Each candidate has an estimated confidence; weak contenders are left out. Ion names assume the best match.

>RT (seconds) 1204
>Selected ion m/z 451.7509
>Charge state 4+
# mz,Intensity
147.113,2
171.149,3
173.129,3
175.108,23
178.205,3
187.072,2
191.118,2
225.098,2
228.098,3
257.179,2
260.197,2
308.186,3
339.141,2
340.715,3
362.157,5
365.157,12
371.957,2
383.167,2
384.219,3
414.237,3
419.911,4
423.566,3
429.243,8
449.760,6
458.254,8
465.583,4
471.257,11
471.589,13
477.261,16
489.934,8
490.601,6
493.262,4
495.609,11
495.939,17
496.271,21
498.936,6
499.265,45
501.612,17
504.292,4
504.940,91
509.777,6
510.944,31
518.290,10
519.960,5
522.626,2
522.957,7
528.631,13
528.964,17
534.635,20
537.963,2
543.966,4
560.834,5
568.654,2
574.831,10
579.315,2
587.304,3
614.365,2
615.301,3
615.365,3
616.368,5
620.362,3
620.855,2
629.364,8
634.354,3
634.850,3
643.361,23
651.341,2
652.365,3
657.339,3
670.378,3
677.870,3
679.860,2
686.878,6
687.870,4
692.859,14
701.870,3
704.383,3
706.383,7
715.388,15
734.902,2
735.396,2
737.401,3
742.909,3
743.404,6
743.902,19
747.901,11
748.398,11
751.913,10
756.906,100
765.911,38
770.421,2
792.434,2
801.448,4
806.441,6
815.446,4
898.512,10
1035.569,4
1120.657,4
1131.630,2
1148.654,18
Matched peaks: 175.108 [y2], 898.512 [b9], 449.760 [b9++], 1035.569 [b10], 518.290 [b10++], 1148.654 [b11], 574.831 [b11++], 643.361 [b12++], 429.243 [b12+++], 686.878 [b13++], 458.254 [b13+++], 715.388 [b14++], 477.261 [b14+++], 765.911 [b15++], 510.944 [b15+++], 815.446 [b16++], 543.966 [b16+++], 414.237 [y5-H2O], 509.777 [b10-NH3++], 1131.630 [b11-NH3], 634.354 [b12-H2O++], 634.850 [b12-NH3++], 677.870 [b13-H2O++], 706.383 [b14-H2O++], 756.906 [b15-H2O++], 806.441 [b16-H2O++], 1120.657 [a11], 225.098 [int HS], 383.167 [int HSGT]
Peptide call: KALRLSGGDHIHSGTVVG
Probability: 0.90
Mods: none
Calculated monoisotopic mass: 1802.9751 Da
Cleavages seen: 8 of 17
Organism: Physcomitrium patens
Order not fixed by the main ion series: K1-D9, V17-G18

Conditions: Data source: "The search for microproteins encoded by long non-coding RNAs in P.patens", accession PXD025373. The sample derives from Physcomitrium patens. Sample details: material: gametophore; extract: endogenous peptides. Enzyme field: none; sample not digested. Peptides were fragmented with HCD and the spectra were recorded on Q Exactive HF.